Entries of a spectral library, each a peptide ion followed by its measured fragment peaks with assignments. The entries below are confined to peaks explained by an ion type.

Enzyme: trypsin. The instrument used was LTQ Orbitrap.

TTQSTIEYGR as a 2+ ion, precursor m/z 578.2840
136.077  19 immonium Y
158.092  9 y(1)-NH3
185.092  22 b(2)-H2O
197.131  10 TI-H2O internal
203.103  14 b(2)
215.142  8 TI internal
232.142  14 y(2)
378.175  8 y(3)-NH3
395.206  43 y(3)
468.236  19 y(8)-H2O 2+
507.228  9 y(4)-NH3
524.250  55 y(4)
637.329  39 y(5)
738.372  41 y(6)
807.396  10 y(7)-H2O
825.414  100 y(7)
935.455  10 y(8)-H2O
953.476  54 y(8)
Reliability: fairly confident, 90%

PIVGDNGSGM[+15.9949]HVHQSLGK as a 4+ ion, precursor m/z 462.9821
110.072  30 immonium H
129.103  57 y(1)-H2O
130.086  12 y(1)-NH3
147.113  20 y(1)
183.149  100 a(2)
186.125  11 y(2)-H2O
187.108  21 y(2)-NH3
204.135  41 y(2)
211.145  50 b(2)
237.135  8 HV internal
310.216  12 b(3)
317.220  13 y(3)
404.254  22 y(4)
453.247  19 y(8) 2+
482.259  48 b(5)
514.290  11 y(5)-H2O
515.287  16 y(5)-NH3
523.279  21 y(10)-CH4SO 2+
532.309  14 y(5)
555.283  12 y(10) 2+
579.272  8 b(6)-NH3
595.309  11 y(12)-CH4SO 2+
627.310  8 y(12) 2+
669.373  41 y(6)
761.844  10 y(15)-NH3 2+
762.344  11 y(15)-NH3 2+ 13C
768.433  16 y(7)
905.489  12 y(8)
Reliability: confident, 99%

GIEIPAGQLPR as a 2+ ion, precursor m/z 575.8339
143.118  21 a(2)
171.113  25 b(2)
175.118  14 y(1)
183.149  6 IP-CO internal
211.143  4 IP internal
272.171  5 y(2)
300.157  28 b(3)
354.177  4 PAGQ internal
369.717  14 y(7) 2+
567.309  12 precursor-NH3 2+
570.339  7 y(5)
641.373  9 y(6)
721.399  4 y(7)-NH3
738.428  100 y(7)
851.503  6 y(8)
980.543  7 y(9)
Reliability: confident, 99%

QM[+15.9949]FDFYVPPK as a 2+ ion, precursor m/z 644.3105
120.081  7 immonium F
129.102  3 y(1)-H2O
130.087  2 y(1)-NH3
136.076  4 immonium Y
147.113  6 y(1)
195.113  3 PP internal
197.127  1 VP internal
212.103  1 b(2)-CH4SO
226.156  8 y(2)-H2O
244.166  48 y(2)
258.090  3 b(2)-H2O
259.075  21 b(2)-NH3
263.100  5 FD internal
276.102  3 b(2)
283.144  2 FY-CO internal
311.140  3 FY internal
323.209  5 y(3)-H2O
341.219  100 y(3)
406.142  6 b(3)-NH3
410.168  7 FDF internal
426.167  3 DFY internal
440.289  4 y(4)
520.186  7 b(4)-H2O
521.172  25 b(4)-NH3
667.256  8 b(5)-H2O
668.240  5 b(5)-NH3
685.263  1 b(5)
750.409  2 y(6)
830.319  13 b(6)-H2O
848.317  1 b(6)
929.388  5 b(7)-H2O
1012.513  3 y(8)
Reliability: confident, 99%

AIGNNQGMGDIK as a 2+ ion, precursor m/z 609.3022
129.102  24 y(1)-H2O
130.086  9 y(1)-NH3
147.113  24 y(1)
157.133  100 a(2)
185.129  24 b(2)
243.108  7 NQ internal
260.198  41 y(2)
375.219  7 y(3)
432.249  23 y(4)
563.293  16 y(5)
565.260  9 y(11)-NH3 2+
620.304  52 y(6)
731.353  19 y(7)-NH3
862.426  24 y(8)
1033.469  92 y(10)
Reliability: confident, 99%